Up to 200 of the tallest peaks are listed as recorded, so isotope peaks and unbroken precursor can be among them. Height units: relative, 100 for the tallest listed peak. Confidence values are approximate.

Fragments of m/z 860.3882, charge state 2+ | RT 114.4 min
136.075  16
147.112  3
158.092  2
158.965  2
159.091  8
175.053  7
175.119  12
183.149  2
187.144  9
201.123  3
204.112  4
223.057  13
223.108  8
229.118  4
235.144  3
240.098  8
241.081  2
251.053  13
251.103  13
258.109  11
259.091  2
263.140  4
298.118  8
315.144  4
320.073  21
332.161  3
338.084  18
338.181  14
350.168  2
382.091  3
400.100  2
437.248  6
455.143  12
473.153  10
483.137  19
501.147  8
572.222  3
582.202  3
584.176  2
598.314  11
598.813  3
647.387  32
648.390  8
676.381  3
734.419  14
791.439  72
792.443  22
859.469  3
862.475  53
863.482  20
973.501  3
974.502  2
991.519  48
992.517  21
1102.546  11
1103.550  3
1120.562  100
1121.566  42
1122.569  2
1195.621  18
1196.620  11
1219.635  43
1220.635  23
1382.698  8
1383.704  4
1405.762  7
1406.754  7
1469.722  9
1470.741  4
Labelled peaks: 175.119 y1; 338.181 y2; 437.248 y3; 647.387 y5; 734.419 y6; 791.439 y7; 862.475 y8; 991.519 y9; 1120.562 y10; 1219.635 y11; 1382.698 y12; 1469.722 y13; 251.053 b2; 338.084 b3; 501.147 b4; 158.092 y1-NH3; 973.501 y9-H2O; 1102.546 y10-H2O; 320.073 b3-H2O; 483.137 b4-H2O; 582.202 b5-H2O; 223.057 a2; 473.153 a4; 201.123 internal VE-CO; 223.108 internal SY-CO; 229.118 internal VE; 235.144 internal YV-CO; 240.098 internal EAG-H2O; 241.081 internal EE-H2O; 251.103 internal SY; 258.109 internal EAG; 259.091 internal EE; 263.140 internal YV; 332.161 internal SYV-H2O; 350.168 internal SYV; 382.091 internal C[+45.9877]SY-H2O; 400.100 internal C[+45.9877]SY; 136.075 immonium Y; 648.390 y5 13C; 792.443 y7 13C; 863.482 y8 13C; 974.502 y9-H2O 13C; 992.517 y9 13C; 1103.550 y10-H2O 13C; 1121.566 y10 13C; 1122.569 y10 13C2; 1220.635 y11 13C; 1383.704 y12 13C
Putative IDs:
1. TC[+45.9877]SYVEEAGSPLVYR [0.99]
Molecular formula: C74H114N18O25S2 | Monoisotopic mass: 1718.7644 Da | Error: -1.5 ppm | Backbone bonds with an ion: 12 of 14 | Source protein: DNA-directed RNA polymerase II subunit RPB9 (RPB9, P27999) | Location: 31-45 | Precursor neutral mass: 1718.762 Da | Stretches of unproven order: T1-C2, P11-L12

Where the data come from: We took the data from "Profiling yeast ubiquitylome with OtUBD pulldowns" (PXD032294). The sample is from Saccharomyces cerevisiae. Sample conditions: material: whole cell lysate, affinity pulldown eluate; medium: YPD; time: mid-exponential phase. Protease used: trypsin. Tandem mass spectra were obtained on Q Exactive.